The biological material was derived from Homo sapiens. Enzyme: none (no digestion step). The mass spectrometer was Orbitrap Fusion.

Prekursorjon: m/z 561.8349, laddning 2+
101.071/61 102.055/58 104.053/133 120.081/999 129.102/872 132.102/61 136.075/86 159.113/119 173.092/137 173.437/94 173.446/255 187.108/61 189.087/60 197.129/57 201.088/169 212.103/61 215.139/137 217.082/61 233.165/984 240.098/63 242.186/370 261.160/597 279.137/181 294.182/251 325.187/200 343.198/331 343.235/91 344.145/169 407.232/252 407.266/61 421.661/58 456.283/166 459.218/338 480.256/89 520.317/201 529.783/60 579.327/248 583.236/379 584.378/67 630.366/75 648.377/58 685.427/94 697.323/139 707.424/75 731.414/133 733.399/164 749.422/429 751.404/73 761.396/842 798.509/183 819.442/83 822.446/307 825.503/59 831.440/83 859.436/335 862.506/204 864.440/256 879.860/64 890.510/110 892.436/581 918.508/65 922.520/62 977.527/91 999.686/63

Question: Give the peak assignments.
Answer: y1 (132.102) | y2 (279.137) | y3 (407.232) | y4 (520.317) | y5 (648.377) | y6 (749.422) | y7 (862.506) | b2 (261.160) | y2-64 (215.139) | y3-64 (343.235) | y5-64 (584.378) | y6-64 (685.427) | y6-18 (731.414) | y7-64 (798.509) | a2 (233.165) | int(ITQ-18) (325.187) | int(ITQ) (343.198) | int(LITQ) (456.283) | imm. Q (101.071) | imm. M (104.053) | imm. F (120.081)

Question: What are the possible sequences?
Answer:
1. FLITQLKM(ox)L - 0.99

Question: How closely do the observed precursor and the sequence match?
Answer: We calculate m/z 561.8332, so the error is +3.0 ppm.